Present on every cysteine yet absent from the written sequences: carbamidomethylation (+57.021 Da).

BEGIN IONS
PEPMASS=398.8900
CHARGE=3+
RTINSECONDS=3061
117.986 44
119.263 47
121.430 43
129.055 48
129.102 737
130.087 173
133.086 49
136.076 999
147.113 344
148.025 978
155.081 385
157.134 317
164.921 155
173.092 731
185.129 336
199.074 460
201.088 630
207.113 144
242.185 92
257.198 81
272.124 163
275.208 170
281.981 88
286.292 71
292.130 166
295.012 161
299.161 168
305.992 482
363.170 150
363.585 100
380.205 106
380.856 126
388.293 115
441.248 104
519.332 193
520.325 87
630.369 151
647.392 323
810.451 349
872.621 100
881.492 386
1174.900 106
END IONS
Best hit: IAEAYQMLKK
Probability correct: 0.99
Monoisotopic mass: 1193.6478 Da; Bonds covered: 8 of 9; Source protein: ADP-ribosylation factor-binding protein GGA1 (GGA1, Q9UJY5); Taxon: Homo sapiens; Stretches of unproven order: I1-A2
Assignments: {"y_1-H2O": 129.102, "y_1-NH3": 130.087, "imm(Y)": 136.076, "y_1": 147.113, "a_2": 157.134, "b_2": 185.129, "y_2-H2O": 257.198, "int AEA": 272.124, "y_2": 275.208, "int AYQ": 363.170, "y_3": 388.293, "y_7 2+": 441.248, "y_4": 519.332, "y_5-NH3": 630.369, "y_5": 647.392, "y_6": 810.451, "y_7": 881.492}

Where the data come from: The sample under study is from Homo sapiens. Enzymatic digestion was performed using trypsin. Fragmentation technique: HCD.